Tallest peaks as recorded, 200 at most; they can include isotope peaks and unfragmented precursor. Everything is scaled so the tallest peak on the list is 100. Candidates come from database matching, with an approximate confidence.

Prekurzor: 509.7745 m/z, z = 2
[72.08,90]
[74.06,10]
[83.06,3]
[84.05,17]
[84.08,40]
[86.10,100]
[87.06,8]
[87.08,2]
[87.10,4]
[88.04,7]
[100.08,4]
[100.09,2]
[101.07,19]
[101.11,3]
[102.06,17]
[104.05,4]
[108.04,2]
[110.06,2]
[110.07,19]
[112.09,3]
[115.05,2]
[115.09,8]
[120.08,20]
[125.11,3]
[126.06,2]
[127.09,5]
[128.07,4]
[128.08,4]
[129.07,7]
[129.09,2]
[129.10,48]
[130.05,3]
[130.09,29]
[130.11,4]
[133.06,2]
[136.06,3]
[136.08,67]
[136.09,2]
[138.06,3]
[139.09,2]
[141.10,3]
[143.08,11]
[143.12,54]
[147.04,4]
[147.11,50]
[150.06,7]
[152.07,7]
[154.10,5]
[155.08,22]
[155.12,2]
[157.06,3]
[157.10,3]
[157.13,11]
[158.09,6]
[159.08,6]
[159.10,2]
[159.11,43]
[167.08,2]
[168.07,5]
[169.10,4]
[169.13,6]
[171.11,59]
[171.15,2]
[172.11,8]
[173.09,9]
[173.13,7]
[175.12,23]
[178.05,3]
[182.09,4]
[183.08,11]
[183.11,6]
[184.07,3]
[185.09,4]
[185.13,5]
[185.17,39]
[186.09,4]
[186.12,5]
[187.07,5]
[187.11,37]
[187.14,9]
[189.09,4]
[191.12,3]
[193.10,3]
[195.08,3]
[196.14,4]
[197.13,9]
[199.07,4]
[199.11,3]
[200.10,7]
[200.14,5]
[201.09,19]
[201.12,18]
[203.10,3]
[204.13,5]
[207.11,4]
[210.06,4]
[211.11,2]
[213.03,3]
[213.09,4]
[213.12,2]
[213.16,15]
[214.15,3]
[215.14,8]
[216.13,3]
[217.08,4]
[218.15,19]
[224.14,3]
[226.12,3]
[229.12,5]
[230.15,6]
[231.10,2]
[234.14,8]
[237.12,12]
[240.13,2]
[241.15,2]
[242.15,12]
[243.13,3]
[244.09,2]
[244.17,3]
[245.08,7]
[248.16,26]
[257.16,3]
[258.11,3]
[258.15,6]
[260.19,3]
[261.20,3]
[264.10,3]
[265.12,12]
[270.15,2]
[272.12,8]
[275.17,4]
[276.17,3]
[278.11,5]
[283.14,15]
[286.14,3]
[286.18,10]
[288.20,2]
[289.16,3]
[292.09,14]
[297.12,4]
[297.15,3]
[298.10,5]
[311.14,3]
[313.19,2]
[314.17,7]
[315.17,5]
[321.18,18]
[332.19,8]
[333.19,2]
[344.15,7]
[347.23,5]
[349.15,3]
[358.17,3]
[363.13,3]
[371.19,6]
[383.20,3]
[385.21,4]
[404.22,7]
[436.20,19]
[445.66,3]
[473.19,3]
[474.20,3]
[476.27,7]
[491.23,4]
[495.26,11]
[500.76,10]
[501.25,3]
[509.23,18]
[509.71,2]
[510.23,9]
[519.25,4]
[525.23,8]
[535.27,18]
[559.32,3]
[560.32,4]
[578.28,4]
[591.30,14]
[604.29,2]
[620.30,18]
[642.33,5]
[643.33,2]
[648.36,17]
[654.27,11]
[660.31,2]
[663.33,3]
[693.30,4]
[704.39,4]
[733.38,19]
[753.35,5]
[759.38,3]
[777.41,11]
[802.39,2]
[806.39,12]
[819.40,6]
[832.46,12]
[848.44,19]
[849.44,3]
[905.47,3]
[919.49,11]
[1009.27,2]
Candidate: VAAEIVDSSK
Reliability: near certain
Formula: C43H75N11O17; Theoretical neutral mass: 1017.5342 Da; Order not shown by the fragments: V1-A2
Ion assignments: 147.11 -> y(1) | 234.14 -> y(2) | 321.18 -> y(3) | 436.20 -> y(4) | 535.27 -> y(5) | 648.36 -> y(6) | 777.41 -> y(7) | 848.44 -> y(8) | 171.11 -> b(2) | 242.15 -> b(3) | 371.19 -> b(4) | 129.10 -> y(1)-H2O | 130.09 -> y(1)-NH3 | 216.13 -> y(2)-H2O | 759.38 -> y(7)-H2O | 224.14 -> b(3)-H2O | 143.12 -> a(2) | 214.15 -> a(3) | 272.12 -> internal-AAE | 314.17 -> internal-AEI | 385.21 -> internal-AAEI | 72.08 -> Imm-V | 84.05 -> Imm-E-H2O | 84.08 -> Imm-K-NH3 | 86.10 -> Imm-L/I | 88.04 -> Imm-D | 101.11 -> Imm-K | 102.06 -> Imm-E | 87.10 -> Imm-L/I M+1 | 130.11 -> y(1)-H2O M+1 | 849.44 -> y(8) M+1

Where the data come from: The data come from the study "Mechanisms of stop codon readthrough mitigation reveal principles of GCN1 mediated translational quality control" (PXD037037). Species listed for the study: Caenorhabditis elegans and Homo sapiens. enzyme=trypsin. Spectra were recorded on Q Exactive HF using HCD fragmentation.